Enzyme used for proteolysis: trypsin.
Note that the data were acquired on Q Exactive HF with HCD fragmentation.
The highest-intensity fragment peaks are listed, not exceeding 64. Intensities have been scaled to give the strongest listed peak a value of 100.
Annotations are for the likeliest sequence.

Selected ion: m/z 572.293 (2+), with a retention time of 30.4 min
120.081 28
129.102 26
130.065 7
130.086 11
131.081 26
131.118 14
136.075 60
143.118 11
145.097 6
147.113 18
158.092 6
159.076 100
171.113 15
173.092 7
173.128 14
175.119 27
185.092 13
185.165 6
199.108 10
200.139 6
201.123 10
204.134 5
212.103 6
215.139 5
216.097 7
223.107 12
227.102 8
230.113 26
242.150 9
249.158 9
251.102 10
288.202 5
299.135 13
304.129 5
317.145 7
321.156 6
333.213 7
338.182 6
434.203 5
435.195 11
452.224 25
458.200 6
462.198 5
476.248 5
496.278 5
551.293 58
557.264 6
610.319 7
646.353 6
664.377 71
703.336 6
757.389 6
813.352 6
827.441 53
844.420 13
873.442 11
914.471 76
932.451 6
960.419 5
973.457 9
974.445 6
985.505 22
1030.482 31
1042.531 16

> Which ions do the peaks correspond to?
131.081 a2; 136.075 imm Y; 158.092 y1-NH3; 159.076 b2; 175.119 y1; 212.103 b3-H2O; 216.097 internal GAS; 223.107 internal SY-CO; 230.113 b3; 251.102 internal SY; 299.135 b4-H2O; 317.145 b4; 321.156 y2-NH3; 338.182 y2; 435.195 y3-NH3; 452.224 y3; 462.198 b5-H2O; 551.293 y4; 664.377 y5; 827.441 y6; 914.471 y7; 985.505 y8; 1042.531 y9

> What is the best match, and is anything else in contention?
TGASYLVNYR
ID confidence: 0.99

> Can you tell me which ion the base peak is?
m/z 159.076 is assigned as b2, that is, the first 2 residues (TG), charge 1+.

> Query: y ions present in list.
y1, y2, y3, y4, y5, y6, y7, y8 and y9.